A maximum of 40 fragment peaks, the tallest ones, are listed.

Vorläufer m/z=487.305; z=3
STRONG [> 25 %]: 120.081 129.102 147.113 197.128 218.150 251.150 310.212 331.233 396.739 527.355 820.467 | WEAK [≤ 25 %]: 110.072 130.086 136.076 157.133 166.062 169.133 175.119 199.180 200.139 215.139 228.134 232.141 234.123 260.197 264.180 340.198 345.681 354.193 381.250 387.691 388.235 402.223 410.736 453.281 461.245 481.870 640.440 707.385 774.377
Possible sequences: {"LHDKVNIIPVIAK": "firm"}
Mods: none
Monoisotopic mass: 1458.8922 Da
Explained intensity: 64%
Cleavages seen: 7 of 12
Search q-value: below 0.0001
Observed mass: 1458.893 Da
Explained peaks: y5 at 527.355, internal-PV at 197.128, y1-H2O at 129.102, y1 at 147.113, y2 at 218.150, b7 at 820.467, b2 at 251.150, internal-IPV at 310.212, y3 at 331.233, y1-NH3 at 130.086, b7(2+) at 410.736, internal-PV-CO at 169.133, internal-NI at 228.134, Imm-H at 110.072, y2-H2O at 200.139, y6 at 640.440, b6 at 707.385, b6-NH3(2+) at 345.681, internal-PVIA at 381.250, b7-NH3(2+) at 402.223, y5(2+) at 264.180, b6(2+) at 354.193

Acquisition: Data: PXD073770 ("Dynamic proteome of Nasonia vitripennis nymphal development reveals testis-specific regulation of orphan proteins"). The sample material stems from Nasonia vitripennis. Proteolytic enzyme: trypsin. Acquisition instrument: Q Exactive HF.